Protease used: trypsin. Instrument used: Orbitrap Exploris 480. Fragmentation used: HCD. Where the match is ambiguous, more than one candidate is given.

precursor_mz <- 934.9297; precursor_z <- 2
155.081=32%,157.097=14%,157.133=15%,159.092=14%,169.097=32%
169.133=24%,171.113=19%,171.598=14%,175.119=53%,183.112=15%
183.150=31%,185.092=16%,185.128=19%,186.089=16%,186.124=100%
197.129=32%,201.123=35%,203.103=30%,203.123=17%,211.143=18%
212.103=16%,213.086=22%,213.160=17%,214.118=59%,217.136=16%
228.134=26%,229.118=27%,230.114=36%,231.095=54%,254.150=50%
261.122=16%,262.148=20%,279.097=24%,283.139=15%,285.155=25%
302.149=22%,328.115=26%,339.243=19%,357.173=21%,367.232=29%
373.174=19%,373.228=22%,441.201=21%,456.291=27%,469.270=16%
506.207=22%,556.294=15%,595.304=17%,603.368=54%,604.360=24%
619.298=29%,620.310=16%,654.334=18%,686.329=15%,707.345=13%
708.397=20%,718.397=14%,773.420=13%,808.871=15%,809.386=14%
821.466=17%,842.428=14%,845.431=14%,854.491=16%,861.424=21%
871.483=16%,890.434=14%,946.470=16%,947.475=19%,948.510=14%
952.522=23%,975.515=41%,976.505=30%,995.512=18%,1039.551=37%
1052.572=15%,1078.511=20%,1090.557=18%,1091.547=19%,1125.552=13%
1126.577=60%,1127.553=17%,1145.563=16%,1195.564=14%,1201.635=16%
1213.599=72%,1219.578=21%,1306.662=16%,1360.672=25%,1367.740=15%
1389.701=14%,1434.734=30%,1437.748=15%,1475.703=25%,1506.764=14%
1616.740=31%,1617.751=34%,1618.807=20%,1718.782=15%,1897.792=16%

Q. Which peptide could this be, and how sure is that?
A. TEYDFSSSMILC(+57.02)FLR 0.99

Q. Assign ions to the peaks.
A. 175.119 = y1, 203.103 = a2, 213.086 = b2-H2O, 231.095 = b2, 595.304 = y4, 708.397 = y5, 821.466 = y6, 952.522 = y7, 1039.551 = y8, 1126.577 = y9, 1213.599 = y10, 1360.672 = y11, 1475.703 = y12

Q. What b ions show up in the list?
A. b2.

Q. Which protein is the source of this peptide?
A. Adenine deaminase (Rmet_0890, Q1LQ00), residues 131 to 145.

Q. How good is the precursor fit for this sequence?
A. The m/z should be 934.9315 in theory, so the error is -1.9 ppm.

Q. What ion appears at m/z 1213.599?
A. The peak at m/z 1213.599 is y10: the last 10 residues (SSSMILCFLR), charge 1+.